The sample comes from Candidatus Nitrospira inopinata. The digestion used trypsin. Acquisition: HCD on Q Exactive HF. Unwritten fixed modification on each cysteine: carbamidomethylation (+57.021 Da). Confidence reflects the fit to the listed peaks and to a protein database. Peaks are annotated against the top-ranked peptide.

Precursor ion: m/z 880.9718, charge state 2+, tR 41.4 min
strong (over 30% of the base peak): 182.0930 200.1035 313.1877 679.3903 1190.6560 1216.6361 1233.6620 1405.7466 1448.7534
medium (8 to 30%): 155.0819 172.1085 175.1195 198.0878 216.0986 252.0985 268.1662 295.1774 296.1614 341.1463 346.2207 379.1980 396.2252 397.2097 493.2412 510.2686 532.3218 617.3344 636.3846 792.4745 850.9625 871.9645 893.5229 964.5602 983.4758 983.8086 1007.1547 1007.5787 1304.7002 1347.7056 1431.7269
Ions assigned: y1 (175.1195); y2 (346.2207); y4 (532.3218); y5 (679.3903); y6 (792.4745); y7 (893.5229); y10 (1233.6620); y10++ (617.3344); y11 (1347.7056); y12 (1448.7534); b2 (200.1035); b3 (313.1877); y10-NH3 (1216.6361); y12-NH3 (1431.7269); b2-H2O (182.0930); b3-H2O (295.1774); b3-NH3 (296.1614); b4-H2O (396.2252); b4-NH3 (397.2097); b5-H2O (510.2686); a2 (172.1085); p-H2O++ (871.9645); TN-H2O internal (198.0878); TN internal (216.0986); NPE internal (341.1463)
Rank 1: QAITNPENTIFSVK(carb)R
Chance of being right: 0.90
Theoretical neutral mass: 1759.9217 Da; Backbone bonds with an ion: 10 of 14; Protein match: Chaperone protein DnaK (dnaK, A0A0S4KWA8); Protein's organism: Candidatus Nitrospira; Measured neutral mass: 1759.929 Da; Residues whose order the peaks leave open: Q1-A2, P6-N8, S12-V13